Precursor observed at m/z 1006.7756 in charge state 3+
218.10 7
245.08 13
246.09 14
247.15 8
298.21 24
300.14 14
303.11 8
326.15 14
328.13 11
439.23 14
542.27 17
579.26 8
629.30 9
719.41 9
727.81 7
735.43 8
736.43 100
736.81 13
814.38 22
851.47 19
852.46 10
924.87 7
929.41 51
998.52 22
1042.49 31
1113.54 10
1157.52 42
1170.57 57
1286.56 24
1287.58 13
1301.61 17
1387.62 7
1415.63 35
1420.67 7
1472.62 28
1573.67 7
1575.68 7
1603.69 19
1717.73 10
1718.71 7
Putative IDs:
1) TR[Label:13C(6)]YDSGQDLDEEGMNMGDFDPNNIFK[Label:2H(4)] (0.99)
Mods: a heavy SILAC label on R2 and a SILAC label on K26
Molecular formula: C120[13C]6H182[2H]4N34O48S2
Theoretical neutral mass: 3017.3053 Da
Share of listed intensity explained: 84%
Backbone bonds with an ion: 16 of 25
From protein: DnaJ homolog subfamily C member 7 (DNAJC7, Q99615)
Species: Homo sapiens
Precursor neutral mass: 3017.305 Da
Residues whose order the peaks leave open: T1-D4, G6-Q7, E12-G13, P21-I24, F25-K26
Peaks accounted for:
m/z 218.10: int. MN-CO
m/z 245.08: int. DE
m/z 246.09: int. MN
m/z 247.15: b2-NH3
m/z 298.21: y2
m/z 303.11: int. GMN
m/z 326.15: int. PNN
m/z 439.23: int. PNNI
m/z 542.27: b4
m/z 579.26: b10²⁺
m/z 629.30: b5
m/z 719.41: y6-NH3
m/z 727.81: b13-H2O²⁺
m/z 736.43: y6
m/z 736.81: b13²⁺
m/z 814.38: b7
m/z 851.47: y7
m/z 924.87: b16²⁺
m/z 929.41: b8
m/z 998.52: y8
m/z 1042.49: b9
m/z 1113.54: y9
m/z 1157.52: b10
m/z 1170.57: y10
m/z 1286.56: b11
m/z 1301.61: y11
m/z 1472.62: b13
m/z 1575.68: a14
m/z 1603.69: b14
m/z 1717.73: b15

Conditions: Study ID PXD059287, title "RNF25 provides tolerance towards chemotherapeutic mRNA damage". Sample origin: Homo sapiens. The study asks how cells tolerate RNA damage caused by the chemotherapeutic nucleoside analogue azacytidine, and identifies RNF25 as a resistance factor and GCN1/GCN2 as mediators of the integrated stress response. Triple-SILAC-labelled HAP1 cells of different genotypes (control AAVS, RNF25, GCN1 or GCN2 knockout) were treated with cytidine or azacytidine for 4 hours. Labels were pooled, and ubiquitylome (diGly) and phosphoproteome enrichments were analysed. The sample: strain: HAP1; material: cells; dose: 5 µM; time: 4 hours; extract: diGly (ubiquitin remnant) peptide enrichment. The proteins had been digested by trypsin. Acquired on Q Exactive Plus with HCD.